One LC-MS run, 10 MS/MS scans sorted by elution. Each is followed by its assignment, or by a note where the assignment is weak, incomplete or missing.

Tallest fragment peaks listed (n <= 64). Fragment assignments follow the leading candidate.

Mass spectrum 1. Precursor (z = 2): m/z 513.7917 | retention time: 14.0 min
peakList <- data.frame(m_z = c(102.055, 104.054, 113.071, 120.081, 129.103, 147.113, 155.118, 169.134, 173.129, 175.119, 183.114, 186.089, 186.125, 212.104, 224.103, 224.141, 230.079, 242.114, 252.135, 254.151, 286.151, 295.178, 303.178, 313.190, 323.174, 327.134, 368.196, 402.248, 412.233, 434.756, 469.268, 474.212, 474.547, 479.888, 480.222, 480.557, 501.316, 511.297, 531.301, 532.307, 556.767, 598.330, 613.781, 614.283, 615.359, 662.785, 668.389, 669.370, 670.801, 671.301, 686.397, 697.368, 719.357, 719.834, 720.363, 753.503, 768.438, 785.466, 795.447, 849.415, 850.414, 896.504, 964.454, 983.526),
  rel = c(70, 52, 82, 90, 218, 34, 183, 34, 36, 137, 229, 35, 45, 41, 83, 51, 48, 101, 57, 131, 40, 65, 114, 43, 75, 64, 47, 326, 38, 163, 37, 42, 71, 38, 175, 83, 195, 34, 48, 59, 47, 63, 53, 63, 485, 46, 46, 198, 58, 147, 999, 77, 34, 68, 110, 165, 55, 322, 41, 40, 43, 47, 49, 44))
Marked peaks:
155.118 → T[Dehydrated]V-CO internal
175.119 → y1+
183.114 → T[Dehydrated]V internal
186.089 → AN internal
224.103 → b3-H2O+
242.114 → b3+
254.151 → T[Dehydrated]VA internal
286.151 → y2-NH3+
303.178 → y2+
313.190 → NVV internal
323.174 → b4-H2O+
368.196 → T[Dehydrated]VAN internal
402.248 → y3+
434.756 → y8++
469.268 → y9-H2O++
501.316 → y4+
598.330 → y5-NH3+
615.359 → y5+
669.370 → y6-NH3+
686.397 → y6+
768.438 → y7-NH3+
785.466 → y7+
First choice: AST[Dehydrated]VANVVQR (0.50); else AS[Dehydrated]TVANVVQR (0.40)
Neutral mass: 1025.569 Da

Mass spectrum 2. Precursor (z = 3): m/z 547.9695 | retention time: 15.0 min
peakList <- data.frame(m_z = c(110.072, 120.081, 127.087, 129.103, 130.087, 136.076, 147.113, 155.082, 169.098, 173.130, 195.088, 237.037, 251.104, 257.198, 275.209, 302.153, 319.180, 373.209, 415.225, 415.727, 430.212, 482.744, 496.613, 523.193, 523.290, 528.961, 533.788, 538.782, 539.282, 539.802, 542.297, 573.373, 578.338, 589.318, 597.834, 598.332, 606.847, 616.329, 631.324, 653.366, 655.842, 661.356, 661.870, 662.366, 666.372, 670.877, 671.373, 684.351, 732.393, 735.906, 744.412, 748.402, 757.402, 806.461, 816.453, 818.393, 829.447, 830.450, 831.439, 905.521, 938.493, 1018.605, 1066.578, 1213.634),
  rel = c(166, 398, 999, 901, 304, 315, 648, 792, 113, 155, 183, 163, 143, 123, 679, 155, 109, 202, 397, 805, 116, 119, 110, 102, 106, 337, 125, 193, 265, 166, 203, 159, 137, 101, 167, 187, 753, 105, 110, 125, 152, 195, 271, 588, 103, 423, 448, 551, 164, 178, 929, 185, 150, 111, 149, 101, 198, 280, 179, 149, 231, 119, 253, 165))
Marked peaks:
110.072 → imm H
120.081 → imm F
127.087 → a2+
129.103 → y1-H2O+
130.087 → y1-NH3+
136.076 → imm Y
147.113 → y1+
155.082 → b2+
195.088 → GH internal
257.198 → y2-H2O+
275.209 → y2+
302.153 → b3+
373.209 → y3-NH3+
430.212 → b4+
496.613 → y12+++
528.961 → y13+++
542.297 → p-NH3+++
578.338 → y9++
597.834 → y10-H2O++
598.332 → y10-NH3++
606.847 → y10++
661.870 → y11-H2O++
662.366 → y11-NH3++
670.877 → y11++
671.373 → y11++ iso1
684.351 → b12++
735.906 → y12-NH3++
744.412 → y12++
748.402 → b13++
806.461 → y6+
905.521 → y7+
1018.605 → y8+
First choice: GPFQGHLVRPYDKK (0.99)
Mods: none
Neutral mass: 1640.887 Da
Peptide ends: one end was not made by the enzyme

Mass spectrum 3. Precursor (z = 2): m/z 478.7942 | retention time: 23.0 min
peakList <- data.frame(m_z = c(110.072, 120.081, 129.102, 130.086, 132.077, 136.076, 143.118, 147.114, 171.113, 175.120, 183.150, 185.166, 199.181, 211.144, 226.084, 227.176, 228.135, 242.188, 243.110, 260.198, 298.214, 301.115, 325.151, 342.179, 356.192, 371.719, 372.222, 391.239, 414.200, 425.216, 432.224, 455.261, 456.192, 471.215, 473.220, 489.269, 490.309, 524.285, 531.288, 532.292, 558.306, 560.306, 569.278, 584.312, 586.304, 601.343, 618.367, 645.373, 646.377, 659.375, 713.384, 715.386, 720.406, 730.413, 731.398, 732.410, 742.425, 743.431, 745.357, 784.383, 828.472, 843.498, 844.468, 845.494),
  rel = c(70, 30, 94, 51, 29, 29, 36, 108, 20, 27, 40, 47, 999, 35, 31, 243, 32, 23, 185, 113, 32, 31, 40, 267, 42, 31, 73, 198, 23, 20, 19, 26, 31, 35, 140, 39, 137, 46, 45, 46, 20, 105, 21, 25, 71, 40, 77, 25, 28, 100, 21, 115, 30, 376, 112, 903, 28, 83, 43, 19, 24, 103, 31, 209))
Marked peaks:
129.102 → y1-H2O+
130.086 → y1-NH3+
147.114 → y1+
199.181 → a2+
227.176 → b2+
242.188 → y2-H2O+
260.198 → y2+
298.214 → b3+
301.115 → AND internal
356.192 → AVAN internal
414.200 → ANDL internal
489.269 → y4+
560.306 → y5+
659.375 → y6+
713.384 → y7-NH3+
730.413 → y7+
843.498 → y8+
First choice: ILAVANDLK (0.99)
Mods: none
Neutral mass: 955.574 Da
Peptide ends: one end was not made by the enzyme

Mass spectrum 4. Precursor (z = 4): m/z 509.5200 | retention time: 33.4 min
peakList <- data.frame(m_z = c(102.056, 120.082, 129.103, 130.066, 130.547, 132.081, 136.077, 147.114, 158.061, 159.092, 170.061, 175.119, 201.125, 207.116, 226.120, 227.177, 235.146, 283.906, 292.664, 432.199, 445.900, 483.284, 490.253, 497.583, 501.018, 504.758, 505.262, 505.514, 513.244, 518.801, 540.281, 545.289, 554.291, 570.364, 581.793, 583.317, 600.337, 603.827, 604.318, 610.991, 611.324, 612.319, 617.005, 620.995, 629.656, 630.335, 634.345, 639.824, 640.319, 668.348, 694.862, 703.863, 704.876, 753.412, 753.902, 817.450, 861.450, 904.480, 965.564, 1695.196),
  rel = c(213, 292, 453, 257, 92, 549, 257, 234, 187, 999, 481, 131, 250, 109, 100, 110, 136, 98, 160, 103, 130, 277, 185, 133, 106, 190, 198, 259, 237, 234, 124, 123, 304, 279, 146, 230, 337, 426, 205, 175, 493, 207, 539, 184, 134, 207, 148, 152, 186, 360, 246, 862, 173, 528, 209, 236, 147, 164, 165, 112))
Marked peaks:
102.056 → imm E
129.103 → y1-H2O+
147.114 → y1+
159.092 → imm W
504.758 → y9++
505.262 → p-NH3++++
505.514 → p-NH3++++ iso1
513.244 → b4-NH3+
554.291 → y10++
570.364 → y5+
583.317 → y16+++
603.827 → y11++
612.319 → b5-NH3+
617.005 → y17+++
668.348 → y12++
694.862 → y13-H2O++
703.863 → y13++
817.450 → y15++
First choice: WTNKVAEVVLGTEPNIVK and a calcium ion in place of two protons (+37.947 Da), position not fixed by the fragments (0.90)
Neutral mass: 2034.051 Da

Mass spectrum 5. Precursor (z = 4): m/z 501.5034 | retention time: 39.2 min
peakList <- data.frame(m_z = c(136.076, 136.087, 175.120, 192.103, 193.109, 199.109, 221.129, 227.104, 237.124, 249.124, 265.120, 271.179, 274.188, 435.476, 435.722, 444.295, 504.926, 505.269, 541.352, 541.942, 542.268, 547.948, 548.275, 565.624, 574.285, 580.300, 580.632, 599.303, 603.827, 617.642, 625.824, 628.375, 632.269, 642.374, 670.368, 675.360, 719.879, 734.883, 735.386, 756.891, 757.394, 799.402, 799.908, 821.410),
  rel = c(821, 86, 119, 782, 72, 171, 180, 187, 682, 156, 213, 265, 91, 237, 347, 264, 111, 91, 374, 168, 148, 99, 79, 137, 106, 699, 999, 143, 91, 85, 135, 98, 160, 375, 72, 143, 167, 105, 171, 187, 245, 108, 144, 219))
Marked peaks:
136.076 → imm Y
175.120 → y1+
237.124 → a2+
265.120 → b2+
271.179 → y5++
435.476 → y16++++
444.295 → y4+
541.352 → y5+
625.824 → y12++
628.375 → y6+
675.360 → y13++
756.891 → y14++
757.394 → y14++ iso1
821.410 → y15++
First choice: YTPEYVAEITGISPGVIR with a calcium ion in place of two protons (+37.947 Da) (unlocalised) (0.90)
Neutral mass: 2001.984 Da

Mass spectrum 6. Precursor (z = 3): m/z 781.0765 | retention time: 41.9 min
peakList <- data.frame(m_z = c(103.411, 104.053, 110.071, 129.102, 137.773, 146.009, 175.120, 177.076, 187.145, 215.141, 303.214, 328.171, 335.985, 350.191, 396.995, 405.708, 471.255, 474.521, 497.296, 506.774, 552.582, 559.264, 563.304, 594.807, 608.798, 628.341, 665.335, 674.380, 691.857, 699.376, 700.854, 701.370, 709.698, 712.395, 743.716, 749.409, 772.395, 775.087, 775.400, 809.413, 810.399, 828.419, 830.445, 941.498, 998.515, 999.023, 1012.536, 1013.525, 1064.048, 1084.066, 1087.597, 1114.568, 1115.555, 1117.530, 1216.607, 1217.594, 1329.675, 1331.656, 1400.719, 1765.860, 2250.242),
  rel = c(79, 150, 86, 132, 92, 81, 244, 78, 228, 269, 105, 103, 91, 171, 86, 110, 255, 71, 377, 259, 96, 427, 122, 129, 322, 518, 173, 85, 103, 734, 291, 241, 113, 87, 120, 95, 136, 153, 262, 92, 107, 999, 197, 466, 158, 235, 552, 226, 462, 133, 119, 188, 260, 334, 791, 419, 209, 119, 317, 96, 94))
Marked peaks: none
First choice: unknown
Neutral mass: 2340.208 Da

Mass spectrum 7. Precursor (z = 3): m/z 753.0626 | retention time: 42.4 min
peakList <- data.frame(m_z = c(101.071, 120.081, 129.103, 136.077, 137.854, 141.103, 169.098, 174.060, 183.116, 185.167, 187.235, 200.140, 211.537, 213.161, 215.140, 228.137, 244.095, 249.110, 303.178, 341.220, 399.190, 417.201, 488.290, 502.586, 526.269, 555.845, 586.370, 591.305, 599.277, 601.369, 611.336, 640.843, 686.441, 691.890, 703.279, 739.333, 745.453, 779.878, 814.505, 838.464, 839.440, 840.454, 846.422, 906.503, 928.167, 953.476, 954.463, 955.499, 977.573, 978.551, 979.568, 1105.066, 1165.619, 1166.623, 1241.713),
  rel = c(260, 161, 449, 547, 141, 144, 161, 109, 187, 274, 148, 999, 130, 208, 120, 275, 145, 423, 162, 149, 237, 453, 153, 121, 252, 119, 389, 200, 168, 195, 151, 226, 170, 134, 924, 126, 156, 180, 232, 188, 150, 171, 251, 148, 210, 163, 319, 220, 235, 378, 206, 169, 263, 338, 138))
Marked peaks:
101.071 → imm Q
120.081 → imm F
185.167 → a2+
213.161 → b2+
249.110 → y2+
341.220 → b3+
399.190 → y4-H2O+
417.201 → y4+
488.290 → b4+
601.369 → b5+
1241.713 → b11+
First choice: VIQFLVDQANIVAQDGQPATE selected as M+1 (0.90)
Mods: none
Neutral mass: 2256.166 Da (M+1 peak)

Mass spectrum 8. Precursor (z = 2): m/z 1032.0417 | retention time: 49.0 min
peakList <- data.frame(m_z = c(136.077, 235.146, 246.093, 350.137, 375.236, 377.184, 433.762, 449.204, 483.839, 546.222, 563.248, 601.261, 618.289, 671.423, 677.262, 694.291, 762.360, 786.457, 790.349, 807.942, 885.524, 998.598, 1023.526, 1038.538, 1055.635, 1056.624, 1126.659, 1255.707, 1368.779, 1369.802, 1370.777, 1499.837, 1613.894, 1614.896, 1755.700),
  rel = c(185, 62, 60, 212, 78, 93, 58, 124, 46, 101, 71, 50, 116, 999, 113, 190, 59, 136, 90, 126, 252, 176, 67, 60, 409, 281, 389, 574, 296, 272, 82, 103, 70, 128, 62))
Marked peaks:
786.457 → y6+
1126.659 → y9+
1255.707 → y10+
1368.779 → y11+
First choice: TSQM[Oxidation]TELENLINDLIRR selected as M+1 (0.65)
Neutral mass: 2062.069 Da (M+1 peak)

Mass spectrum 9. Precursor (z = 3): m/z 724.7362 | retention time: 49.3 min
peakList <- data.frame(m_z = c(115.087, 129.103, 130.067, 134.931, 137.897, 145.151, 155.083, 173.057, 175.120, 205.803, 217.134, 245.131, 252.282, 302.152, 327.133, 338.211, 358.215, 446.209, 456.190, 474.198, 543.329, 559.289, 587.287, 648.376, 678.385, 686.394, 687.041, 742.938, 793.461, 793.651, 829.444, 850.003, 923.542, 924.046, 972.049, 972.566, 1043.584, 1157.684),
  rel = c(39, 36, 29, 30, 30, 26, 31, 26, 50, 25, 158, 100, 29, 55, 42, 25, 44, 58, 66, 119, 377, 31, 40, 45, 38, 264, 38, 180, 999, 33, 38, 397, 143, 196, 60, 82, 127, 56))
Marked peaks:
155.083 → GP internal
173.057 → b2+
175.120 → y1+
217.134 → PF-CO internal
245.131 → PF internal
302.152 → GPF internal
327.133 → b4+
358.215 → PFI internal
446.209 → a5+
456.190 → b5-H2O+
474.198 → b5+
543.329 → y5+
559.289 → a6+
587.287 → b6+
648.376 → y17+++
686.394 → y12++
742.938 → y13++
793.461 → y14++
850.003 → y15++
923.542 → y16++
924.046 → y16++ iso1
First choice: DGGPFITLPLVFTRDPLTGR (0.90)
Mods: none
Neutral mass: 2171.187 Da
Peptide ends: one end was not made by the enzyme

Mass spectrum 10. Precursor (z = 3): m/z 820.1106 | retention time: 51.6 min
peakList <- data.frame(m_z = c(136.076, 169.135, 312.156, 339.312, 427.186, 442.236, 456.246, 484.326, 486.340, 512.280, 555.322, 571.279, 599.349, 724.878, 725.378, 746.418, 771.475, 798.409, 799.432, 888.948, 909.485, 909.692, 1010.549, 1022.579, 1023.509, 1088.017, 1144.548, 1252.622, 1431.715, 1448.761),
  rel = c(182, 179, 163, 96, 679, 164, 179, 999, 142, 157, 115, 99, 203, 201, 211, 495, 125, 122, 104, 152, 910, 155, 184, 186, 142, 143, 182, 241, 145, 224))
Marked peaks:
136.076 → imm Y
312.156 → PVD internal
427.186 → PVDD internal
442.236 → b4+
456.246 → NN[Deamidated]LL internal
484.326 → y4+
555.322 → b5+
599.349 → y5+
724.878 → y12++
725.378 → y12++ iso1
746.418 → y6+
909.485 → y7+
1010.549 → b10+
1022.579 → y8+
1252.622 → y10+
1431.715 → y12-NH3+
1448.761 → y12+
First choice: LVNN[Deamidated]LLDAGVPVDDIYFDPLVR (0.50); else LVN[Deamidated]NLLDAGVPVDDIYFDPLVR (0.40)
Neutral mass: 2457.310 Da

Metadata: This sample is of Desulfofundulus sp. TPOSR origin. Conditions of this sample: strain: TPOSR (DSM 110707); genome: GCF_011393055.1; material: cells; treatment: lactate (20 mM) as electron donor; time: mid-exponential phase. Proteins were proteolysed with trypsin. Spectra were acquired by HCD fragmentation; the instrument was Orbitrap Exploris 480.